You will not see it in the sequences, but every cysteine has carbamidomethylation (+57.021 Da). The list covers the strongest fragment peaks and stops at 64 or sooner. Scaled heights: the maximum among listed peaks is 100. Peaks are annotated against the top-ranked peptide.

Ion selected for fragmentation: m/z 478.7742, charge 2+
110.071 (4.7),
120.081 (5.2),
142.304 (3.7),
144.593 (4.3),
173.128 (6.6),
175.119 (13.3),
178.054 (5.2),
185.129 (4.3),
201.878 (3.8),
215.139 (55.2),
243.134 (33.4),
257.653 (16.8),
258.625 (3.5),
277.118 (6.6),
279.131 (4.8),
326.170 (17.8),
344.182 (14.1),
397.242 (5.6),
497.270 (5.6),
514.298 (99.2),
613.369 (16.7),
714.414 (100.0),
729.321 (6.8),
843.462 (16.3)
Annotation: 714.414 -> y6, 514.298 -> y4, 215.139 -> a2, 243.134 -> b2, 326.170 -> b3-H2O, 257.653 -> y4^2, 613.369 -> y5, 843.462 -> y7, 344.182 -> b3, 175.119 -> y1, 497.270 -> y4-NH3
Likeliest peptide: LETVPLER, confident
Calculated monoisotopic mass: 955.5338 Da | Intensity explained: 86% | Protein match: Heterogeneous nuclear ribonucleoproteins A2/B1 (HNRNPA2B1, P22626) | Organism: Homo sapiens | Observed mass: 955.534 Da | Peptide ends: one end was not made by the enzyme

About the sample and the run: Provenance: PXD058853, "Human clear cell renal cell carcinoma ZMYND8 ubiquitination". The specimen is from Homo sapiens. The sample: strain: HEK293T; material: cell lysate immunoprecipitate; genotype: overexpression of tagged ZMYND8, ubiquitin and SPOP. Proteolytic enzyme: trypsin. What were the spectra measured on? LTQ Orbitrap Elite. Fragment m/z values are singly charged equivalents where a charge could be assigned, and as recorded otherwise.